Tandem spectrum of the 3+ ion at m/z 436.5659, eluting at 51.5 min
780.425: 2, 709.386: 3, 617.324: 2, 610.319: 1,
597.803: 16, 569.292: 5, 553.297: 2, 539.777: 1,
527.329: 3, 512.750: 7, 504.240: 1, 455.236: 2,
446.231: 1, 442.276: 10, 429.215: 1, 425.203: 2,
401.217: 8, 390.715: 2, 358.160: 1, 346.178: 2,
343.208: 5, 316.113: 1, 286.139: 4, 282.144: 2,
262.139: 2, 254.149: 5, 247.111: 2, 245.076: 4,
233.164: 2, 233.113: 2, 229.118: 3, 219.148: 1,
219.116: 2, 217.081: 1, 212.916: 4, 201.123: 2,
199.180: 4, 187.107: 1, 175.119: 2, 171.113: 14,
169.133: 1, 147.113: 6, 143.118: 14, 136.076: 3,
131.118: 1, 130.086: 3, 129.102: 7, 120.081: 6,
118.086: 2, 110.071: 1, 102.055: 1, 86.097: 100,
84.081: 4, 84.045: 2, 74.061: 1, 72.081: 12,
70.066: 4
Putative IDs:
- LGLDEAGVKYDK: 0.99
Mods: none | Elemental formula: C58H94N14O20 | Monoisotopic mass: 1306.6769 Da | Error: -0.8 ppm | Bond coverage: 10 of 11 | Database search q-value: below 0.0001
Peak labels: {"imm. V": 72.081, "y1^2": 74.061, "imm. E-H2O": 84.045, "imm. K-NH3": 84.081, "imm. L/I": 86.097, "imm. E": 102.055, "y1-H2O": 129.102, "y1-NH3": 130.086, "imm. Y": 136.076, "a2": 143.118, "y1": 147.113, "b2": 171.113, "int. LD-CO": 201.123, "int. DE-CO": 217.081, "int. LD": 229.118, "int. DE": 245.076, "y2": 262.139, "int. GLD": 286.139, "int. DEA": 316.113, "int. LDE": 358.160, "y7^2": 390.715, "y3": 425.203, "y8-H2O^2": 446.231, "y8^2": 455.236, "y9-NH3^2": 504.240, "y9^2": 512.750, "y4": 553.297, "y10^2": 569.292, "y11^2": 597.803, "y6": 709.386, "y7": 780.425}

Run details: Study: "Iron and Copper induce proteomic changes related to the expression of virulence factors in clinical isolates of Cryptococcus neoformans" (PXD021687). This sample is of Cryptococcus neoformans VNI origin. Sample conditions: strain: clinical isolate 2807 (VNI); material: cytoplasmic protein extract of yeast cells; medium: minimal medium. Digested with trypsin. Instrument of acquisition: Q Exactive HF.